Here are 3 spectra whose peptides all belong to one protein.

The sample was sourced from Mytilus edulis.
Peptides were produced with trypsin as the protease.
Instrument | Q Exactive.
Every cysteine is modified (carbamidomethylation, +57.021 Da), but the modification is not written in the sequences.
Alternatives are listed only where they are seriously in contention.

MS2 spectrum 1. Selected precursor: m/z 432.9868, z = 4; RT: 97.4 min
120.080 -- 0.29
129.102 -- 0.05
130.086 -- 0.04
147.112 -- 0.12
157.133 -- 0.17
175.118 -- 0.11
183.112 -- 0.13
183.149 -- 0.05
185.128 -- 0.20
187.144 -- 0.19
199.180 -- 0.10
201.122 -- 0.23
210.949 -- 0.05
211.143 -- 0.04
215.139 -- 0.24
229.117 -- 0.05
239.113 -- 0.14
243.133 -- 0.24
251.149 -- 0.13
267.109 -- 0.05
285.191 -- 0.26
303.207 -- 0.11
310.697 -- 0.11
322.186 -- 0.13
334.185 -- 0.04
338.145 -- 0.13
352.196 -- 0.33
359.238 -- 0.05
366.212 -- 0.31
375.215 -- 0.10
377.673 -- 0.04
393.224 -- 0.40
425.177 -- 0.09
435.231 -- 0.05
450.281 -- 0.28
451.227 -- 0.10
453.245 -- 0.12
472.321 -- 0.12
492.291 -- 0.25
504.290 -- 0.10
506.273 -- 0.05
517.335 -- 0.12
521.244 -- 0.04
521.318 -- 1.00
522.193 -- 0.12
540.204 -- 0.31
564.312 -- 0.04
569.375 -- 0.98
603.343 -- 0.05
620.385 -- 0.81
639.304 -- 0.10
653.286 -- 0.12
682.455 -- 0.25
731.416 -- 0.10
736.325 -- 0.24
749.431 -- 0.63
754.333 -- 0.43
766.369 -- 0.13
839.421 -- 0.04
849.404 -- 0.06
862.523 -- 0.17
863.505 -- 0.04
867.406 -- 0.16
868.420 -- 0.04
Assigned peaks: 147.112 = y1, 450.281 = y3, 521.318 = y4, 620.385 = y5, 310.697 = y5 2+, 749.431 = y6, 375.215 = y6 2+, 215.139 = b2, 352.196 = b3, 453.245 = b4, 639.304 = b6, 754.333 = b7, 377.673 = b7 2+, 129.102 = y1-H2O, 130.086 = y1-NH3, 504.290 = y4-NH3, 731.416 = y6-H2O, 366.212 = y6-H2O 2+, 334.185 = b3-H2O, 435.231 = b4-H2O, 506.273 = b5-H2O, 736.325 = b7-H2O, 849.404 = b8-H2O, 187.144 = a2, 201.122 = int. DL-CO, 229.117 = int. DL, 239.113 = int. HT, 243.133 = int. LE, 251.149 = int. IH, 425.177 = int. HTAD, 120.080 = imm F
Likeliest peptide: TIHTADDLLEVAFRK
Reliability: 0.99
Likely co-fragmented peptide: ALLPLLAR, 2+, precursor 433.79. Ions: 175.118 = y1, 185.128 = b2, 359.238 = y3, 472.321 = y4, 569.375 = y5, 682.455 = y6

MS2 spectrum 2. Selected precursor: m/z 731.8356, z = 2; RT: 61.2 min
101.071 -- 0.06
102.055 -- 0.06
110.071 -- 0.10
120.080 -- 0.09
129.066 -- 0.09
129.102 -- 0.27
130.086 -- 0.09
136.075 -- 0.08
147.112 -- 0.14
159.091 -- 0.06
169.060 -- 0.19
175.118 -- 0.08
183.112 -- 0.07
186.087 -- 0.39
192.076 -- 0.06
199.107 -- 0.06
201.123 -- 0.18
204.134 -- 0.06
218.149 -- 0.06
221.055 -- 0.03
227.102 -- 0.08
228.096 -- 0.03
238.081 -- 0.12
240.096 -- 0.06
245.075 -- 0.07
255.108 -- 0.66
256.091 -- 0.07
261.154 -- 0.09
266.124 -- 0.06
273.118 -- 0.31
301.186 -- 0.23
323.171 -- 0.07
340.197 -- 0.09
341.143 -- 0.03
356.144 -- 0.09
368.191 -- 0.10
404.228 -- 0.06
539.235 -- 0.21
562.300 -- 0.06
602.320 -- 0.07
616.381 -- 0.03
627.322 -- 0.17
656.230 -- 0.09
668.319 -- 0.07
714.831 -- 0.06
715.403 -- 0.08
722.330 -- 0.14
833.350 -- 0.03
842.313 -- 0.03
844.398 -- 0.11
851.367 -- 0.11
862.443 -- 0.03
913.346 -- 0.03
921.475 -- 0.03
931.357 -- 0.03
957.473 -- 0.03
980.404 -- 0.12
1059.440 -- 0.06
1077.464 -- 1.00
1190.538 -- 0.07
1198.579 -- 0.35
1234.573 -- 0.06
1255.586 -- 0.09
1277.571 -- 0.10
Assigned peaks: 147.112 = y1, 218.149 = y2, 404.228 = y3, 562.300 = y5, 722.330 = y6, 851.367 = y7, 980.404 = y8, 1077.464 = y9, 539.235 = y9 2+, 1190.538 = y10, 1277.571 = y11, 186.087 = b2, 273.118 = b3, 1059.440 = b10, 129.102 = y1-H2O, 130.086 = y1-NH3, 201.123 = y2-NH3, 833.350 = y7-H2O, 169.060 = b2-NH3, 255.108 = b3-H2O, 256.091 = b3-NH3, 368.191 = b4-H2O, 199.107 = int. PE-CO, 227.102 = int. PE, 356.144 = int. PEE, 101.071 = imm Q, 102.055 = imm E, 159.091 = imm W
Likeliest peptide: GQSLPEECGTWAK
Reliability: 0.99

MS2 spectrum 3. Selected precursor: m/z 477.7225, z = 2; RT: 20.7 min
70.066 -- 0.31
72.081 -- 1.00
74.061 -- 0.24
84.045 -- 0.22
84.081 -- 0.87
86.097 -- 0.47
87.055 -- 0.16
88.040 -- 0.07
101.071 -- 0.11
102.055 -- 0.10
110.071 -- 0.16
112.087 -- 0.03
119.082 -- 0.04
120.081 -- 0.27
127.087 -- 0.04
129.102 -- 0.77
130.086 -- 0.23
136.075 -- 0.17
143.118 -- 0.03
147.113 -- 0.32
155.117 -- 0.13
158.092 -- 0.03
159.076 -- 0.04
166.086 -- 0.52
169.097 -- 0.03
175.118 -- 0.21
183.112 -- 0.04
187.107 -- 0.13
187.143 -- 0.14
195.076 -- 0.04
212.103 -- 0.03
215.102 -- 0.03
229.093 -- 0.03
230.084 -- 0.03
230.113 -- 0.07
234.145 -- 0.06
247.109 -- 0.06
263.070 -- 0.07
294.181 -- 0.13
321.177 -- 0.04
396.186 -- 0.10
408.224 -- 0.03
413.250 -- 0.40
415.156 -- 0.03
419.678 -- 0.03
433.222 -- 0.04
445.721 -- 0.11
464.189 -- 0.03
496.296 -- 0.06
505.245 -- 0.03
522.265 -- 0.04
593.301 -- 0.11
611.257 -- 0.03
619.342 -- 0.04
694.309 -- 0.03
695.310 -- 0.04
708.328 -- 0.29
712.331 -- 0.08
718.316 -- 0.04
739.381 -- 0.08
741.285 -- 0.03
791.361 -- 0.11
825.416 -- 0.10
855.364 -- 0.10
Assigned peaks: 147.113 = y1, 294.181 = y2, 408.224 = y3, 522.265 = y4, 593.301 = y5, 708.328 = y6, 855.364 = y7, 247.109 = b2, 129.102 = y1-H2O, 130.086 = y1-NH3, 505.245 = y4-NH3, 791.361 = y7-CH4SO, 419.678 = y7-NH3 2+, 183.112 = b2-CH4SO, 445.721 = prec-CH4SO 2+, 415.156 = int. DANN, 72.081 = imm V, 84.081 = imm K-NH3, 87.055 = imm N, 88.040 = imm D, 120.081 = imm F
Likeliest peptide: VM(+15.99)DANNFK
Reliability: 0.99

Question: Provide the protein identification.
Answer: EF-hand domain-containing protein (MEDL_53384, A0A8S3UAI9).

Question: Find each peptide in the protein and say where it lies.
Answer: GQSLPEECGTWAK (220-232), VMDANNFK (237-244), TIHTADDLLEVAFRK (530-544).

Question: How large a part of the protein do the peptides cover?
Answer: 6% (36 of 558 residues).